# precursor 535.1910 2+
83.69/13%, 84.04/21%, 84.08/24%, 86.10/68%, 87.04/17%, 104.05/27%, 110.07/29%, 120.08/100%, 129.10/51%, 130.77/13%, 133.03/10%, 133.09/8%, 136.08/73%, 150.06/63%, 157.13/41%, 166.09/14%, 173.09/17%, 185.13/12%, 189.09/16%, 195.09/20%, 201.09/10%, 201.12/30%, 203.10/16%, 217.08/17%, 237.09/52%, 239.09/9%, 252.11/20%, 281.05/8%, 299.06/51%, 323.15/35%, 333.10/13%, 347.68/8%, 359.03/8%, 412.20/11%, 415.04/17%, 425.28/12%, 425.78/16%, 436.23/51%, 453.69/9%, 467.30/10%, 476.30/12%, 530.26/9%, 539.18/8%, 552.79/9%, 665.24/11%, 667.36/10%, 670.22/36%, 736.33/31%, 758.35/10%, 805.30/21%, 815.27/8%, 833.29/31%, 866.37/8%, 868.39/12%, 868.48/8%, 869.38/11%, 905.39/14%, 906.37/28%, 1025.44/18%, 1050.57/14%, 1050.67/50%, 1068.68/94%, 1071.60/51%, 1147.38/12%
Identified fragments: 150.06 -> y1 +M, 237.09 -> y2 +S, 195.09 -> b2 +GH, 670.22 -> b7, 833.29 -> b8 +Y, 815.27 -> b8-H2O, 805.30 -> a8, 104.05 -> immonium M, 110.07 -> immonium H, 136.08 -> immonium Y
Matches:
  GHMDDGGYSM: fairly high
Mods: none
Molecular formula: C42H60N12O17S2
Theoretical neutral mass: 1068.3641 Da
Mass error: +3.1 ppm
Bonds covered: 4 of 9
Measured neutral mass: 1068.367 Da
Residues whose order the peaks leave open: G1-H2, M3-G7

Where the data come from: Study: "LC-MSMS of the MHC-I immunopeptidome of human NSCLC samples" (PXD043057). The sample analysed here came from Homo sapiens. Sample conditions: material: lung tumor tissue; clinical group: non-small cell lung carcinoma; extract: MHC class I immunoprecipitation (W6/32), eluted peptides. Enzyme field: none; sample not digested. Instrument = orbitrap.